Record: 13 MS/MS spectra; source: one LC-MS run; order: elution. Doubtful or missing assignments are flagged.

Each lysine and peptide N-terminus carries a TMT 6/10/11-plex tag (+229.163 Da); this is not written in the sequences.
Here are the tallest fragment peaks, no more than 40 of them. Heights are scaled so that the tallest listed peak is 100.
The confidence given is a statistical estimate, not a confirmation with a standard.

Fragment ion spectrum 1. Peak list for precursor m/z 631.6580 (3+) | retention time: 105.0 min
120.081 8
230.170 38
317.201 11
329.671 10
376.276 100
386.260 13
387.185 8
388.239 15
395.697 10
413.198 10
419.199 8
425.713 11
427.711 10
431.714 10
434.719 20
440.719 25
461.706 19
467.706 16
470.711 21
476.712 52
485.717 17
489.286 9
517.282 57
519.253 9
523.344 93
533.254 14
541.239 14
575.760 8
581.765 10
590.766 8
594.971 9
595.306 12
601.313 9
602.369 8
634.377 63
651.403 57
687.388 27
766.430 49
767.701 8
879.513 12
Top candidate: no reliable match

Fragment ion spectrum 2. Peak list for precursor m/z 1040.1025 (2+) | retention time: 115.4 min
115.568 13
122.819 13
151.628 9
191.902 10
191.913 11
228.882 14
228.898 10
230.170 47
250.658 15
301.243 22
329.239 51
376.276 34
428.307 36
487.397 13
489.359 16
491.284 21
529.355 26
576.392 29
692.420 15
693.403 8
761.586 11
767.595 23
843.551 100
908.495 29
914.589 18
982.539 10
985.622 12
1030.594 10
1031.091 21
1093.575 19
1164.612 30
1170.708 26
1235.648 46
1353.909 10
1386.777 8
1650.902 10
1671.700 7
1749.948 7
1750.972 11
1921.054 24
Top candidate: VVTYTDGQAAPGLSLK via the M+1 peak
How sure: firm, 99%
Molecular formula: C88[13C]8H158N20[15N]2O28; Species: Lacticaseibacillus rhamnosus
Fragment matches: 376.276 (y1+) | 489.359 (y2+) | 576.392 (y3+) | 843.551 (y6+) | 914.589 (y7+) | 985.622 (y8+) | 1170.708 (y10+) | 1386.777 (y12+) | 1650.902 (y14+) | 1749.948 (y15+) | 329.239 (b1+) | 428.307 (b2+) | 529.355 (b3+) | 692.420 (b4+) | 908.495 (b6+) | 1093.575 (b8+) | 1164.612 (b9+) | 1235.648 (b10+) | 301.243 (a1+) | 1030.594 (parent-H2O++) | 1031.091 (parent-NH3++) | 230.170 (whole tag)

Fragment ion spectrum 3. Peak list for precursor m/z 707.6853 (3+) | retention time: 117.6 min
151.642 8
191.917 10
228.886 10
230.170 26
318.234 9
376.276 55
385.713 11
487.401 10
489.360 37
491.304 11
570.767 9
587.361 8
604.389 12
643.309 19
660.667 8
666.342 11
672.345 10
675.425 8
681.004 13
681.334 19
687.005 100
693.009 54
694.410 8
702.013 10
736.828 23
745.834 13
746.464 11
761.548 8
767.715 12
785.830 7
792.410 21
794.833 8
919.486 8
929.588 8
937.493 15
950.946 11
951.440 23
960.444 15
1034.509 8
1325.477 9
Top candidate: not identified

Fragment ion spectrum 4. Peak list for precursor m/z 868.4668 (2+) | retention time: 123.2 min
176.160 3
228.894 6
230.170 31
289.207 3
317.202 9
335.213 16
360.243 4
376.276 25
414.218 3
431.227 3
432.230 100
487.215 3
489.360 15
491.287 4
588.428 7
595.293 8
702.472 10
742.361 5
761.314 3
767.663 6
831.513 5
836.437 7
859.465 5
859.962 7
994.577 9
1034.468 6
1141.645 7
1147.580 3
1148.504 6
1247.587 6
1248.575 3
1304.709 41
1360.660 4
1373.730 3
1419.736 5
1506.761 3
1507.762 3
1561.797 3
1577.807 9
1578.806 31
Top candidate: SN[Deamidated]YFYENVLK
How sure: firm, 99%
Molecular formula: C76[13C]8H124N14[15N]2O23
Fragment matches: 376.276 (y1+) | 489.360 (y2+) | 588.428 (y3+) | 702.472 (y4+) | 831.513 (y5+) | 994.577 (y6+) | 1141.645 (y7+) | 1304.709 (y8+) | 1419.736 (y9+) | 317.202 (b1+) | 432.230 (b2+) | 595.293 (b3+) | 742.361 (b4+) | 1034.468 (b6+) | 1148.504 (b7+) | 1247.587 (b8+) | 1360.660 (b9+) | 414.218 (b2-H2O+) | 289.207 (a1+) | 859.465 (parent-H2O++) | 859.962 (parent-NH3++) | 230.170 (whole tag)

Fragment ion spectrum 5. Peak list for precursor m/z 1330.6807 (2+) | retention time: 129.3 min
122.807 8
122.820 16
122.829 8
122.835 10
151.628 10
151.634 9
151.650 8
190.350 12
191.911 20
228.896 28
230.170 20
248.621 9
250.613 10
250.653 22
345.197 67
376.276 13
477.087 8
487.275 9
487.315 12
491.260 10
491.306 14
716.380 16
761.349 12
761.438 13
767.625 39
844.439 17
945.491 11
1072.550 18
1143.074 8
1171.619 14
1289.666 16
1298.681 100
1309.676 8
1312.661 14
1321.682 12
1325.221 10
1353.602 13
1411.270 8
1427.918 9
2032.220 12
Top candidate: N[Deamidated]GTNVGAIDVISGATDSSM[Oxidation]TFK
How sure: good, 90%
Molecular formula: C107[13C]8H188N26[15N]2O41S; Species: Lacticaseibacillus rhamnosus
Fragment matches: 376.276 (y1+) | 945.491 (y6+) | 345.197 (b1+) | 716.380 (b5+) | 844.439 (b7+) | 1072.550 (b9+) | 1171.619 (b10+) | 1312.661 (y11-CH4SO+) | 1298.681 (parent-CH4SO++) | 1321.682 (parent-H2O++) | 230.170 (whole tag)

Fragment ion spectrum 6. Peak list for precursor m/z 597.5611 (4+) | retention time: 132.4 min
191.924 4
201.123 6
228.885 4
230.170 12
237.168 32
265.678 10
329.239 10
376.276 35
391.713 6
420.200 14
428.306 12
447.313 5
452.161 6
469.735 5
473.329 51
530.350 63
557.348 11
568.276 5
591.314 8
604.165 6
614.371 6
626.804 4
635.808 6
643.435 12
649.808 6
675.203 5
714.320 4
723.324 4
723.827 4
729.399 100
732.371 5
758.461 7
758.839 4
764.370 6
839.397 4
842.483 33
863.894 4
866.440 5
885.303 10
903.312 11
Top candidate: VVEGDIPDGYM[Oxidation]ALDIGPK + an aluminium ion in place of three protons (+23.958 Da) (site open)
How sure: good, 90%
Species: Lacticaseibacillus rhamnosus
Fragment matches: 376.276 (y1+) | 473.329 (y2+) | 237.168 (y2++) | 530.350 (y3+) | 265.678 (y3++) | 643.435 (y4+) | 391.713 (y5++) | 329.239 (b1+) | 428.306 (b2+) | 557.348 (b3+) | 614.371 (b4+) | 729.399 (b5+) | 842.483 (b6+) | 764.370 (y12-H2O++) | 230.170 (whole tag)

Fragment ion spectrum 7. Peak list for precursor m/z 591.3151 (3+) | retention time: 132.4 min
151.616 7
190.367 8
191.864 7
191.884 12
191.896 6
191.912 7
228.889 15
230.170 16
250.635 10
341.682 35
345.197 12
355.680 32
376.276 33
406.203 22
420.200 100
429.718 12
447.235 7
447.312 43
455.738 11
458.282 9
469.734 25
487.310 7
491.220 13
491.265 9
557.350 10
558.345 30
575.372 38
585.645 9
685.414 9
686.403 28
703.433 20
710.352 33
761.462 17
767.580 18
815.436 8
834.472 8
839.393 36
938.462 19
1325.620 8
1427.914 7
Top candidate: DIVEEVMQQAK + an aluminium ion in place of three protons (+23.958 Da) (site open)
How sure: good, 90%
Species: Lacticaseibacillus rhamnosus
Fragment matches: 376.276 (y1+) | 447.312 (y2+) | 575.372 (y3+) | 703.433 (y4+) | 834.472 (y5+) | 345.197 (b1+) | 458.282 (b2+) | 557.350 (b3+) | 710.352 (b4+) | 839.393 (b5+) | 938.462 (b6+) | 1325.620 (b9+) | 558.345 (y3-NH3+) | 686.403 (y4-NH3+) | 230.170 (whole tag)

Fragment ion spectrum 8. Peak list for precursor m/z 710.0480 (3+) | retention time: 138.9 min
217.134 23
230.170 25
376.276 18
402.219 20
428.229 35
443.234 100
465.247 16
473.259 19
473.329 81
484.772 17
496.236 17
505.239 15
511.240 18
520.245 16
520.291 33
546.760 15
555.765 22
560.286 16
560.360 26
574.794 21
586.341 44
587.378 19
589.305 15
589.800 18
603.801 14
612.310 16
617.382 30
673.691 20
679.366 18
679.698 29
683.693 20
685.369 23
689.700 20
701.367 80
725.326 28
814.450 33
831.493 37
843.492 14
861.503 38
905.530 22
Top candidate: no confident match

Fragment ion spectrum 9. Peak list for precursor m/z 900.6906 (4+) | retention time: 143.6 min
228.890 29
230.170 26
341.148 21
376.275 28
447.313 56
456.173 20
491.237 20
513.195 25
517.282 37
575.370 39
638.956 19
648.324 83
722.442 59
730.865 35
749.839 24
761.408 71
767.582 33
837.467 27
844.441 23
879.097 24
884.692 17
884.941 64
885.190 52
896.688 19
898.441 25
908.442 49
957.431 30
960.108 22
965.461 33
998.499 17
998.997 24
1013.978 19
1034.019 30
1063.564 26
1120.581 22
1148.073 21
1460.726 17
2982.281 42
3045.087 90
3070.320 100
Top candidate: SAEMIM[Oxidation]GPQDDIATVALLPNEGPEDFQAK with a calcium ion in place of two protons (+37.947 Da); the site is not settled
How sure: good, 90%
Fragment matches: 376.275 (y1+) | 447.313 (y2+) | 575.370 (y3+) | 722.442 (y4+) | 837.467 (y5+) | 1063.564 (y7+) | 1120.581 (y8+) | 749.839 (y11++) | 898.441 (y14++) | 998.499 (y16++) | 1034.019 (y17++) | 1148.073 (y19++) | 517.282 (b3+) | 648.324 (b4+) | 761.408 (b5+) | 908.442 (b6+) | 965.461 (b7+) | 844.441 (b6-CH4SO+) | 884.692 (parent-CH4SO++++) | 341.148 (internal PQD) | 456.173 (internal PQDD) | 230.170 (whole tag) | 884.941 (parent-CH4SO++++ iso1) | 885.190 (parent-CH4SO++++ iso2) | 998.997 (y16++ iso1)

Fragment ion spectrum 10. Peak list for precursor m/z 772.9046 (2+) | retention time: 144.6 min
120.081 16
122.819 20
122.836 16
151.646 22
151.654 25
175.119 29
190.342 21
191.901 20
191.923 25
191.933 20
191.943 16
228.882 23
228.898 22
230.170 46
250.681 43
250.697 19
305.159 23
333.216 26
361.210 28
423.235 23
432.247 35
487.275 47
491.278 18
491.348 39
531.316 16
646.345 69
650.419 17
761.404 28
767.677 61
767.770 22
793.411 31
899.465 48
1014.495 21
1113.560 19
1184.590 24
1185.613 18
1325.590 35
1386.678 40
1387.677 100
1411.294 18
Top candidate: MAVDFLSQ[Deamidated]TFR
How sure: good, 95%
Molecular formula: C67[13C]4H110N15[15N]O20S; Species: Lacticaseibacillus rhamnosus
Fragment matches: 175.119 (y1+) | 423.235 (y3+) | 899.465 (y7+) | 1014.495 (y8+) | 1113.560 (y9+) | 1184.590 (y10+) | 361.210 (b1+) | 432.247 (b2+) | 531.316 (b3+) | 646.345 (b4+) | 793.411 (b5+) | 305.159 (y2-NH3+) | 333.216 (a1+) | 120.081 (imm(F)) | 230.170 (whole tag)

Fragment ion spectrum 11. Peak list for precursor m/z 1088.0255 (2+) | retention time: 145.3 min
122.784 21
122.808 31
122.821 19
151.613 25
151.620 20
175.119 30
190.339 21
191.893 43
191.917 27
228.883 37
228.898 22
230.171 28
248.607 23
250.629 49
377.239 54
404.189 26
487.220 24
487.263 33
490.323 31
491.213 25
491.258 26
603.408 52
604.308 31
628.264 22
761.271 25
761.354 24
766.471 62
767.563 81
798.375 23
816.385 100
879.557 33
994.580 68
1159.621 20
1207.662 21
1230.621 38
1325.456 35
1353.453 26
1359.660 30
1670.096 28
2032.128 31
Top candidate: FLLYIDPDEPDSINDR with an aluminium ion in place of three protons (+23.958 Da); the site is not settled
How sure: good, 90%
Species: Lacticaseibacillus rhamnosus
Fragment matches: 175.119 (y1+) | 404.189 (y3+) | 604.308 (y5+) | 816.385 (y7+) | 377.239 (b1+) | 490.323 (b2+) | 603.408 (b3+) | 766.471 (b4+) | 879.557 (b5+) | 994.580 (b6+) | 1230.621 (b8+) | 1359.660 (b9+) | 798.375 (y7-H2O+) | 230.171 (whole tag)

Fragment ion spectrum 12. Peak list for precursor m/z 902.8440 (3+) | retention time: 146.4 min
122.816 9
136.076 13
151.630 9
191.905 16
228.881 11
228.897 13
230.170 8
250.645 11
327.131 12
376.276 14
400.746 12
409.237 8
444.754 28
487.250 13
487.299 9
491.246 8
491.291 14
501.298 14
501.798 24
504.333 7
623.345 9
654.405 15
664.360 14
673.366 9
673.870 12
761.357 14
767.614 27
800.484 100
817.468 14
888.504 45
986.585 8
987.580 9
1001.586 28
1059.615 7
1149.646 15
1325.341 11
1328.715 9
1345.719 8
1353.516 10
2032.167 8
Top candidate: LPDVYAIGDATLVYSVPAQQK
How sure: firm, 99%
Molecular formula: C119[13C]8H202N26[15N]2O36
Fragment matches: 376.276 (y1+) | 504.333 (y2+) | 800.484 (y5+) | 400.746 (y5++) | 986.585 (y7+) | 1149.646 (y8+) | 654.405 (b4+) | 817.468 (b5+) | 888.504 (b6+) | 1001.586 (b7+) | 1345.719 (b11+) | 136.076 (imm(Y)) | 230.170 (whole tag) | 987.580 (y7+ iso1)

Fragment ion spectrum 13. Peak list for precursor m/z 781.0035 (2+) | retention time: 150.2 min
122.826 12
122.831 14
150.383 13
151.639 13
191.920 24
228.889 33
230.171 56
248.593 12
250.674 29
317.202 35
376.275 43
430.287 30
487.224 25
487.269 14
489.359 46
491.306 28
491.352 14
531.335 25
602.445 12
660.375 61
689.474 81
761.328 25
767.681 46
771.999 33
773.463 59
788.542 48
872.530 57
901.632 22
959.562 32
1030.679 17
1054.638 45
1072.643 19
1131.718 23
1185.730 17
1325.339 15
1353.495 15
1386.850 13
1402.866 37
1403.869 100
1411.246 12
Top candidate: SLTELVSILK
How sure: firm, 99%
Molecular formula: C66[13C]8H131N13[15N]2O20; Species: Lacticaseibacillus rhamnosus
Fragment matches: 376.275 (y1+) | 489.359 (y2+) | 602.445 (y3+) | 689.474 (y4+) | 788.542 (y5+) | 901.632 (y6+) | 1030.679 (y7+) | 1131.718 (y8+) | 317.202 (b1+) | 430.287 (b2+) | 531.335 (b3+) | 660.375 (b4+) | 773.463 (b5+) | 872.530 (b6+) | 959.562 (b7+) | 1072.643 (b8+) | 1185.730 (b9+) | 1054.638 (b8-H2O+) | 771.999 (parent-H2O++) | 230.171 (whole tag)

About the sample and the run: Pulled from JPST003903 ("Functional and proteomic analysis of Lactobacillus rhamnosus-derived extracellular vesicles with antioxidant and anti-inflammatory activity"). Biological source: Lacticaseibacillus rhamnosus. Recorded for this sample: strain: BS-Pro-8 (KCTC 15876BP); material: bacterial vesicles (extracellular vesicles and cell-derived vesicles, pooled); method: TMT 6-plex, nano-LC C18, Orbitrap Exploris 480; tmt channels: extracellular vesicles and cell-derived vesicles. The protease here was trypsin. Fragmentation mode: HCD.